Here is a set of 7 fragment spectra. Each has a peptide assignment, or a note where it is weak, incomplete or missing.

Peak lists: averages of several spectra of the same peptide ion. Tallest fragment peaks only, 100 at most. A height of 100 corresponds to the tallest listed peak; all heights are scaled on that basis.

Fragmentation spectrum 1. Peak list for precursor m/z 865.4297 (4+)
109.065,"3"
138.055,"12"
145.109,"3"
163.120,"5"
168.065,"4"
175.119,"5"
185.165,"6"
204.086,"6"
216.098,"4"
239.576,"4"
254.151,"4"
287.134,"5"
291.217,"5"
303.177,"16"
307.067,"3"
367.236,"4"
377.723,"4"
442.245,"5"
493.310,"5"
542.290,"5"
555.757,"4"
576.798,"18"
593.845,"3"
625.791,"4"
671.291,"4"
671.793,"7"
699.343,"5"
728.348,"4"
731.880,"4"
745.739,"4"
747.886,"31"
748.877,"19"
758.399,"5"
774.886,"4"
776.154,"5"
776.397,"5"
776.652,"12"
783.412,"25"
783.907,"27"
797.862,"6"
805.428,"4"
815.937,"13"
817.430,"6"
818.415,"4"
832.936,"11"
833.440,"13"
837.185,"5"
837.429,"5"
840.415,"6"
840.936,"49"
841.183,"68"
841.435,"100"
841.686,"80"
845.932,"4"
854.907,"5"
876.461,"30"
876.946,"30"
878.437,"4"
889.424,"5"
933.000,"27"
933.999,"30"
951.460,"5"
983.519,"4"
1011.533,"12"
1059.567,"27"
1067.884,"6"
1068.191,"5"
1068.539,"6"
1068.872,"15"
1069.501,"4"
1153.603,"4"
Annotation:
175.12	y1+
303.18	y2+
747.89	y13++
783.41	y14++
832.94	y15++
876.46	y16++
933.00	y17++
1059.57	y20++
555.76	b7++
671.29	b9++
797.86	b12++
951.46	y8-NH3+
774.89	y14-NH3++
377.72	b5-H3PO4++
442.25	b6-H3PO4++
542.29	b8-H3PO4++
748.88	b12-H3PO4++
840.94	p-H3PO4++++
254.15	int. PGV
367.24	int. PGVL
145.11	cleaved tag
783.91	y14++ M+1
833.44	y15++ M+1
841.18	p-H3PO4++++ M+1
841.44	p-H3PO4++++ M+2
841.69	p-H3PO4++++ M+3
Proposed sequence: (itraq4)-DRRLS(ph)EEAC(cam)PGVLSVAPTVTQPPGREEQR
Match probability: 90%
PTMs: an iTRAQ 4-plex tag on the N-terminus, phosphorylation on S5 and carbamidomethylation on C9
Explained intensity: 65%
Backbone bonds with an ion: 9 of 28
Protein match: A-kinase anchor protein 1, mitochondrial (Akap1, O08715)

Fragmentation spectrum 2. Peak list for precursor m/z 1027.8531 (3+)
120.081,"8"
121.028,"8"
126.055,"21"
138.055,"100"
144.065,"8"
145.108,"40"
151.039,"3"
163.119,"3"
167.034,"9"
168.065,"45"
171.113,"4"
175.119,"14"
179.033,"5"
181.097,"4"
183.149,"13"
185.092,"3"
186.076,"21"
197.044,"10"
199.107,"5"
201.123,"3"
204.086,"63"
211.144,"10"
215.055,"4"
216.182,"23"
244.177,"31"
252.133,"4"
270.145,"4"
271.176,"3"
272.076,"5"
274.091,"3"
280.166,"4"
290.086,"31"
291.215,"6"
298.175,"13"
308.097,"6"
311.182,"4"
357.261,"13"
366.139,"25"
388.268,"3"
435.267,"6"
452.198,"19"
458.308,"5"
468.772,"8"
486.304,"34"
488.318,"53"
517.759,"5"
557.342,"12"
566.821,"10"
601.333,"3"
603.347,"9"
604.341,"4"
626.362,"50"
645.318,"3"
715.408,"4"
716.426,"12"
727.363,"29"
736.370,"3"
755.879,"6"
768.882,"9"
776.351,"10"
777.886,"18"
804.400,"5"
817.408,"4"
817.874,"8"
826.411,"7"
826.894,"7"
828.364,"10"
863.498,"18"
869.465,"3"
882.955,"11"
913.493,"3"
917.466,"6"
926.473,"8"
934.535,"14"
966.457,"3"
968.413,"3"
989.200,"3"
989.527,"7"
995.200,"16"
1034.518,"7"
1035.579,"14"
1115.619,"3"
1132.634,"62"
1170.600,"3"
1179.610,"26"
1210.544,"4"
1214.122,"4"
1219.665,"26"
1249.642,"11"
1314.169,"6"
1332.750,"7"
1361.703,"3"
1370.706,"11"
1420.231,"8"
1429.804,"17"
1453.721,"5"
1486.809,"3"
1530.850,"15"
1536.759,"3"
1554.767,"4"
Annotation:
175.12	y1+
488.32	y4+
603.35	y5+
716.43	y6+
863.50	y7+
934.54	y8+
1035.58	y9+
1132.63	y10+
566.82	y10++
1219.67	y11+
1332.75	y12+
1429.80	y13+
715.41	y13++
1530.85	y14+
1179.61	y22++
244.18	b1+
357.26	b2+
486.30	b3+
557.34	b4+
1034.52	b8+
517.76	b8++
776.35	b13++
271.18	y2-NH3+
601.33	y11-H2O++
1170.60	y22-H2O++
1214.12	y23-H3PO4++
1249.64	y24-H3PO4++
1314.17	y25-H3PO4++
1370.71	y26-H3PO4++
626.36	b5-H3PO4+
468.77	b8-H3PO4++
1453.72	b13-H3PO4+
727.36	b13-H3PO4++
1554.77	b14-H3PO4+
777.89	b14-H3PO4++
817.87	b14-H2O++
826.41	b15-H3PO4++
882.96	b16-H3PO4++
926.47	b17-H3PO4++
966.46	b17-H2O++
216.18	a1+
458.31	a3+
995.20	p-H3PO4+++
171.11	int. TP-CO
181.10	int. TP-H2O
183.15	int. PL-CO
185.09	int. PS
199.11	int. TP
201.12	int. LS
211.14	int. PL
252.13	int. PTA-H2O
270.15	int. PTA
280.17	int. PLS-H2O
298.18	int. PLS
311.18	int. PGR
645.32	int. PTAFID
120.08	imm F
145.11	cleaved tag
604.34	y5+ M+1
Proposed sequence: (itraq4)-VLEAS(ph)PGRPSSMDTPLSPTAFIDSILR
Match probability: 99%
PTMs: an iTRAQ 4-plex tag on the N-terminus and phosphorylation on S5
Explained intensity: 61%
Backbone bonds with an ion: 18 of 26
Protein match: Heat shock factor protein 1 (Hsf1, P38532)

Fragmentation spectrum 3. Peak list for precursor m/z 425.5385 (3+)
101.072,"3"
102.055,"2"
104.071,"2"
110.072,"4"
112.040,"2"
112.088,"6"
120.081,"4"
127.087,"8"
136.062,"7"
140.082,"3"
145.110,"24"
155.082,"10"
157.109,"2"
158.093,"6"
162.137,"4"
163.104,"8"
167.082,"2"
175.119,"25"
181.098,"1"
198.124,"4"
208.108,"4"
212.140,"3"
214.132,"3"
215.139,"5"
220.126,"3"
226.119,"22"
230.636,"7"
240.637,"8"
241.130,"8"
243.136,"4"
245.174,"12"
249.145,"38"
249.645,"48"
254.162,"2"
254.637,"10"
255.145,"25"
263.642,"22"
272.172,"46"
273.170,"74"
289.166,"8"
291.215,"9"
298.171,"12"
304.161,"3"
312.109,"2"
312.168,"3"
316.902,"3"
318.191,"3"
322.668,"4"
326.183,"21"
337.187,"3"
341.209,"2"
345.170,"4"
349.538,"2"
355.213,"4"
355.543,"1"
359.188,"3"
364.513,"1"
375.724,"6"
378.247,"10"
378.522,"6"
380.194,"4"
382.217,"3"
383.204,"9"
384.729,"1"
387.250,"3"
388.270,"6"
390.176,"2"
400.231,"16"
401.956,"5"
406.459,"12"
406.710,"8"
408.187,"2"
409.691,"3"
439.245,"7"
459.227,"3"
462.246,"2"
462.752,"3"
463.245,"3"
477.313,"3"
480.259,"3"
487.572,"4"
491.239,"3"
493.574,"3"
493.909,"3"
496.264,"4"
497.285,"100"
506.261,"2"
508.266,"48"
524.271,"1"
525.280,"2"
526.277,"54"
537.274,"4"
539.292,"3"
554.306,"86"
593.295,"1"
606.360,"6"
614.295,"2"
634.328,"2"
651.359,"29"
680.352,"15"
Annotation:
175.12	y1+
272.17	y2+
400.23	y3+
497.29	y4+
249.15	y4++
554.31	y5+
651.36	y6+
326.18	y6++
273.17	b1+
157.11	y1-H2O+
158.09	y1-NH3+
254.16	y2-H2O+
255.15	y2-NH3+
382.22	y3-H2O+
383.20	y3-NH3+
480.26	y4-NH3+
537.27	y5-NH3+
634.33	y6-NH3+
439.25	b3-H3PO4+
526.28	b4-H3PO4+
680.35	b6-H3PO4+
245.17	a1+
127.09	int. PG-CO
155.08	int. PG
198.12	int. PQ-CO
226.12	int. PQ
380.19	int. PGPQ
101.07	imm Q
112.09	imm R-NH3
145.11	cleaved tag
Proposed sequence: (itraq4)-QPS(ph)SPGPQPR
Match probability: 60%
Other contenders: (itraq4)-QPSS(ph)PGPQPR [40%]
Protein match: Alpha-1-syntrophin (Snta1, Q61234)

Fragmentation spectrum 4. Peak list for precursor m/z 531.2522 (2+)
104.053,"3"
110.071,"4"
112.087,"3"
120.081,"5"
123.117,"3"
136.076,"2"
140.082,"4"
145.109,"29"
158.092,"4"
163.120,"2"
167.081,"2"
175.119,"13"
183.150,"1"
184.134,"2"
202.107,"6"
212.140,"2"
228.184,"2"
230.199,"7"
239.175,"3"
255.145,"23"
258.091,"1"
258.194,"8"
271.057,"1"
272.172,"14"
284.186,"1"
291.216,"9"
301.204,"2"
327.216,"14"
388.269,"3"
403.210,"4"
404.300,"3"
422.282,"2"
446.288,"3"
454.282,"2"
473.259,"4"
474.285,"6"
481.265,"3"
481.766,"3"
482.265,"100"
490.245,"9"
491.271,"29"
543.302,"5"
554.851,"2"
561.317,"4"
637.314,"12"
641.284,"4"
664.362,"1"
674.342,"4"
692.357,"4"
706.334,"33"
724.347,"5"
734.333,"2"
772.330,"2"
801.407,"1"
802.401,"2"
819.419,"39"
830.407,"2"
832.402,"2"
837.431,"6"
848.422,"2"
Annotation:
175.12	y1+
272.17	y2+
403.21	y3+
490.25	y4+
637.31	y5+
258.19	b1+
158.09	y1-NH3+
255.15	y2-NH3+
706.33	y6-H3PO4+
327.22	b2-H3PO4+
474.29	b3-H3PO4+
561.32	b4-H3PO4+
641.28	b4-H2O+
692.36	b5-H3PO4+
772.33	b5-H2O+
230.20	a1+
482.27	p-H3PO4++
104.05	imm M
112.09	imm R-NH3
120.08	imm F
145.11	cleaved tag
Proposed sequence: (itraq4)-LS(ph)FSMPR
Match probability: 99%
PTMs: an iTRAQ 4-plex tag on the N-terminus and phosphorylation on S2
Explained intensity: 64%
Backbone bonds with an ion: 6 of 6

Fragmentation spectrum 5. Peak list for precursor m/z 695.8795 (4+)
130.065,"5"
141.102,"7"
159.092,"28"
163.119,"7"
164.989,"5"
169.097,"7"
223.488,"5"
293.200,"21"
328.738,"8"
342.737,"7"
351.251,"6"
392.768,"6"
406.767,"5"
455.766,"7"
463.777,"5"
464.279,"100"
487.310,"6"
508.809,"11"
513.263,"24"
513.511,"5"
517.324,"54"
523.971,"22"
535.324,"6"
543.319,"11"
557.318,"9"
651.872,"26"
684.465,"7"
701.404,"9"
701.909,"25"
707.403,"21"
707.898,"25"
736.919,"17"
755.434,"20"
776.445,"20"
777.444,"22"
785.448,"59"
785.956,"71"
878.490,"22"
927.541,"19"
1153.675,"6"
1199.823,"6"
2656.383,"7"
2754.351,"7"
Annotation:
517.32	y9++
651.87	y12++
701.40	y13++
736.92	y14++
785.45	y15++
523.97	y15+++
878.49	y16++
513.26	b6++
508.81	y9-NH3++
776.45	y15-H2O++
293.20	b3-H3PO4++
684.47	b4-H3PO4+
342.74	b4-H3PO4++
406.77	b5-H3PO4++
927.54	b6-H3PO4+
464.28	b6-H3PO4++
557.32	b7-H3PO4++
141.10	int. PA-CO
169.10	int. PA
159.09	imm W
785.96	y15++ M+1
Proposed sequence: (itraq4)-K(itraq4)VS(ph)VQDWPAVGPDARPLPARPR
Match probability: 90%
PTMs: an iTRAQ 4-plex tag on the N-terminus, an iTRAQ 4-plex tag on K1 and phosphorylation on S3
Explained intensity: 71%
Backbone bonds with an ion: 6 of 21
Protein match: BMP-2-inducible protein kinase (Bmp2k, Q91Z96)

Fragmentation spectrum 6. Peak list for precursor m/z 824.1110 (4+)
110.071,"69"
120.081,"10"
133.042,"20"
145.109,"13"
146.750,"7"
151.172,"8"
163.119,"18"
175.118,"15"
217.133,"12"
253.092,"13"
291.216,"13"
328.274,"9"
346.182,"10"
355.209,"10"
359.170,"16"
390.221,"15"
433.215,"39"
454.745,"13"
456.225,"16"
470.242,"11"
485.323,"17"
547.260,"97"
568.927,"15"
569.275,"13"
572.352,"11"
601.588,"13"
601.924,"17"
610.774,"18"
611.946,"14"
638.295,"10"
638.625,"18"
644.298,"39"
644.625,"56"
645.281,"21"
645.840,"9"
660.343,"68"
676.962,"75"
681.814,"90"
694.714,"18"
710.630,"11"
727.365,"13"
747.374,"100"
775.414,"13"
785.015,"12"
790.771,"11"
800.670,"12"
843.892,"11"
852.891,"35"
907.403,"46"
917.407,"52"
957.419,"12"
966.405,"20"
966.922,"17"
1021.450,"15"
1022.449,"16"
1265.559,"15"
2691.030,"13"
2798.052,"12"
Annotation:
175.12	y1+
346.18	y3+
433.22	y4+
547.26	y5+
660.34	y6+
747.37	y7+
907.40	y8+
1021.45	y9+
1265.56	y11+
681.81	y12++
485.32	b3+
572.35	b4+
355.21	b5++
610.77	b9++
601.59	b14+++
966.41	b15++
676.96	b16+++
852.89	b14-H3PO4++
917.41	b15-H3PO4++
253.09	int. HD
359.17	int. PFN
456.23	int. PPFN
110.07	imm H
120.08	imm F
133.04	imm C(cam)
145.11	cleaved tag
601.92	b14+++ M+1
966.92	b15++ M+1
1022.45	y9+ M+1
Proposed sequence: (itraq4)-LNLSHS(ph)ETNVC(cam)AHDEPPFNC(cam)SLNSGNR
Match probability: 85%
Other contenders: (itraq4)-LNLSHSET(ph)NVC(cam)AHDEPPFNC(cam)SLNSGNR [5%]; (itraq4)-LNLS(ph)HSETNVC(cam)AHDEPPFNC(cam)SLNSGNR [5%]
PTMs: an iTRAQ 4-plex tag on the N-terminus, phosphorylation on S6, carbamidomethylation on C11 and carbamidomethylation on C20
Explained intensity: 68%
Backbone bonds with an ion: 15 of 26
Protein match: Inactive tyrosine-protein kinase PRAG1 (Prag1, Q571I4)

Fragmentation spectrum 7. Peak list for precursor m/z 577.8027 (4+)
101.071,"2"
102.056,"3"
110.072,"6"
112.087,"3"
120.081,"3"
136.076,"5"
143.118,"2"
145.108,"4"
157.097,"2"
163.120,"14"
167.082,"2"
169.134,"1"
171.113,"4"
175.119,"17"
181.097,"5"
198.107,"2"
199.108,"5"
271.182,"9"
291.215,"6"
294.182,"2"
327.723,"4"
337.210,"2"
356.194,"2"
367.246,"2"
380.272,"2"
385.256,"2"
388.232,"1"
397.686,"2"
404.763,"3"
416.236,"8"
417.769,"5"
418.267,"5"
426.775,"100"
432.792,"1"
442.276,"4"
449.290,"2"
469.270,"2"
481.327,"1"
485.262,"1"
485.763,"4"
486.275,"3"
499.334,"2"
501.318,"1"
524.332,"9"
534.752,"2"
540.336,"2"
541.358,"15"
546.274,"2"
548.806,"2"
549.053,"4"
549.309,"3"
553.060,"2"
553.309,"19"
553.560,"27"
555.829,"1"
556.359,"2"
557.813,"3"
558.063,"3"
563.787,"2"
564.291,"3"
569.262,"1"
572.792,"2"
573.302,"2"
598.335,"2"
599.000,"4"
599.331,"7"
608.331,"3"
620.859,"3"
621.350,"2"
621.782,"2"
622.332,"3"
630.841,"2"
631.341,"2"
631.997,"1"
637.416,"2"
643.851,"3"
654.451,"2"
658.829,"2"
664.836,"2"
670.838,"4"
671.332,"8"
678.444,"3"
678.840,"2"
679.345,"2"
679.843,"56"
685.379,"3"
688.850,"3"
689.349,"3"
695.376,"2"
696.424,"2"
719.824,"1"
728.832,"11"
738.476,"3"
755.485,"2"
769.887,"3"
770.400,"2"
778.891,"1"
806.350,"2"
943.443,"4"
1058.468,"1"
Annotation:
175.12	y1+
541.36	y4+
271.18	y4++
654.45	y5+
327.72	y5++
755.49	y6+
426.78	y7++
620.86	y11++
685.38	y12++
416.24	b2+
534.75	b7++
621.78	b9++
728.83	b11++
524.33	y4-NH3+
637.42	y5-NH3+
738.48	y6-NH3+
417.77	y7-H2O++
418.27	y7-NH3++
485.26	b3-H3PO4+
485.76	b7-H3PO4++
569.26	b8-H2O++
572.79	b9-H3PO4++
622.33	b10-H3PO4++
679.84	b11-H3PO4++
719.82	b11-H2O++
778.89	b13-H3PO4++
553.31	p-H3PO4++++
573.30	p-H2O++++
171.11	int. PT-CO
181.10	int. PT-H2O
199.11	int. PT
367.25	int. PLR
486.28	int. RSLE
102.06	imm E
112.09	imm R-NH3
145.11	cleaved tag
553.56	p-H3PO4++++ M+1
Proposed sequence: (itraq4)-RDS(ph)RSLESSVDPTLPLRR
Match probability: 60%
Other contenders: (itraq4)-RDSRS(ph)LESSVDPTLPLRR [35%]
Protein match: Phosphoinositide 3-kinase regulatory subunit 5 (Pik3r5, Q5SW28)

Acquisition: Taxonomy: Mus musculus. Note that fragmentation was by HCD.